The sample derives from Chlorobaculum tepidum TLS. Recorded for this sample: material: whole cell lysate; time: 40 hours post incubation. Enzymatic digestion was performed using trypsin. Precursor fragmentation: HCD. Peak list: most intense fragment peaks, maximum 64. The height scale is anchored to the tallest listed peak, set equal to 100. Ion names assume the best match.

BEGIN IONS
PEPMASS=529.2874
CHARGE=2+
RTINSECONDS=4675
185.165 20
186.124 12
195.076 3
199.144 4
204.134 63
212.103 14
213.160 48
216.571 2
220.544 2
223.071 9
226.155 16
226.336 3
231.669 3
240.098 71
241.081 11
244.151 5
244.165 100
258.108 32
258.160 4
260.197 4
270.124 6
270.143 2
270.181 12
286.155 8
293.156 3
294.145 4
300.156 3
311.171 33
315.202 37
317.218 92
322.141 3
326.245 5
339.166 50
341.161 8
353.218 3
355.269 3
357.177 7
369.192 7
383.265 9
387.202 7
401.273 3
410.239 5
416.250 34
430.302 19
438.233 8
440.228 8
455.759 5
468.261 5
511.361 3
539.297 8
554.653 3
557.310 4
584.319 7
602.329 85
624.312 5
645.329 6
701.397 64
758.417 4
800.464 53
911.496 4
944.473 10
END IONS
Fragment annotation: 244.165 [y2], 602.329 [y5], 240.098 [b2-H2O], 701.397 [y6], 800.464 [y7], 339.166 [b3-H2O], 315.202 [y3], 416.250 [y4], 258.108 [b2], 226.155 [y2-H2O], 241.081 [b2-NH3], 286.155 [int(VW)], 438.233 [b4-H2O], 357.177 [b3], 387.202 [int(VWT)], 369.192 [int(VWT-H2O)], 584.319 [y5-H2O], 455.759 [y8-H2O^2], 624.312 [b5-H2O], 911.496 [y8-NH3], 199.144 [int(VV)], 258.160 [int(VW-CO)], 293.156 [y5-NH3^2], 270.143 [int(TAP)]
Interpretation: EQVVWTAPK 99%
Modified residues: none
Calculated mass: 1056.5604 Da
Mass error: -0.1 ppm
Intensity explained: 58%
Bonds covered: 6 of 8
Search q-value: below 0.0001
Protein match: Heterodisulfide reductase, subunit A/hydrogenase, delta subunit, putative (CT0867, Q8KE25)
Protein's organism: Chlorobaculum tepidum
Measured neutral mass: 1056.560 Da
Residues the ladder does not order: E1-Q2, P8-K9